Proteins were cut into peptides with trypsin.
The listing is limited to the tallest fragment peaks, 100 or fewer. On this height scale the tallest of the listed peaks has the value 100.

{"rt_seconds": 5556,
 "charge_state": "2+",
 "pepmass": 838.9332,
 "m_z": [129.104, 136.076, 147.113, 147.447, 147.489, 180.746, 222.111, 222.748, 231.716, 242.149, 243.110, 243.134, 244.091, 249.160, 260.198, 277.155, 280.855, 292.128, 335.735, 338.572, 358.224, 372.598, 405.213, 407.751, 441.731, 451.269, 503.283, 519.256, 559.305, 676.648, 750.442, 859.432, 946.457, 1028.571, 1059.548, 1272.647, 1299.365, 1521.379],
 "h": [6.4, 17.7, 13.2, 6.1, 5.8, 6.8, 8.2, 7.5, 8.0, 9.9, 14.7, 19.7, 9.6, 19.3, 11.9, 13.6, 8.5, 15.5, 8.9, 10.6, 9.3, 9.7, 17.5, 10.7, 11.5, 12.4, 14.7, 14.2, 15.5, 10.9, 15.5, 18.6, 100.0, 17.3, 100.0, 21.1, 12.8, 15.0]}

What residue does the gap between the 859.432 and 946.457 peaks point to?
The gap is 87.025, which matches serine (S), residue mass 87.032.

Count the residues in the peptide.
Peptide length = 14 residues.

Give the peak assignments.
1059.55: y9
946.46: y8
1272.65: y11
249.16: a2
859.43: y7
136.08: immonium Y
405.21: b3
292.13: internal YQ
503.28: y4
243.11: internal QN
519.26: b4
277.16: b2
147.11: y1
260.20: y2
242.15: internal QL
244.09: internal QD
129.10: y1-H2O

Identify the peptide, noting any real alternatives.
IYQNVLSNNQDQLK (confident, 99%)

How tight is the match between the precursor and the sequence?
The m/z should be 838.9338 in theory, so the error is -0.7 ppm.